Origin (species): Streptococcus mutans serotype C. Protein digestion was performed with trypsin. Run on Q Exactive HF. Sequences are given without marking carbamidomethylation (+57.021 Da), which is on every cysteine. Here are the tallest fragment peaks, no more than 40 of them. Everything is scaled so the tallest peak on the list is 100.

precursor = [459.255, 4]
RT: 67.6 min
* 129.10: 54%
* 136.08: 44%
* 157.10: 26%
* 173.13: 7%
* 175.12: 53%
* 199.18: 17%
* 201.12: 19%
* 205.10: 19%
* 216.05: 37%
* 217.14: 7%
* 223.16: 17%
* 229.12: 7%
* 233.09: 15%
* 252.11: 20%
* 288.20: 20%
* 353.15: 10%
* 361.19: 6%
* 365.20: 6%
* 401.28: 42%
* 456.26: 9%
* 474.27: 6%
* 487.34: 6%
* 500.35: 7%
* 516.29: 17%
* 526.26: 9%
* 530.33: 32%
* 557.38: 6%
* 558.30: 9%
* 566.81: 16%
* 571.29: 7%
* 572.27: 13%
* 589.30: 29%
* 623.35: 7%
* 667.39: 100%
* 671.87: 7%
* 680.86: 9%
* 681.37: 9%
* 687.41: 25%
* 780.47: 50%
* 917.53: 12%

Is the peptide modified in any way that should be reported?
No, none.

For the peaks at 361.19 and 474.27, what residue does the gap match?
Spacing 113.08 -> leucine or isoleucine (L/I), residue mass 113.08.

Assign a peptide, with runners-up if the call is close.
1. KTMLDLTNHIHELLR | 0.99

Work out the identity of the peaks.
175.12: y1; 201.12: LD-CO internal; 205.10: TM-CO internal; 229.12: LD internal; 233.09: TM internal; 252.11: NH internal; 288.20: y2; 353.15: TNH internal; 361.19: b3; 401.28: y3; 456.26: b4-H2O; 474.27: b4; 516.29: y8²⁺; 530.33: y4; 558.30: y9-NH3²⁺; 566.81: y9²⁺; 571.29: b5-H2O; 572.27: b5-NH3; 589.30: b5; 623.35: y10²⁺; 667.39: y5; 671.87: y11-H2O²⁺; 680.86: y11²⁺; 681.37: y11²⁺ 13C; 780.47: y6; 917.53: y7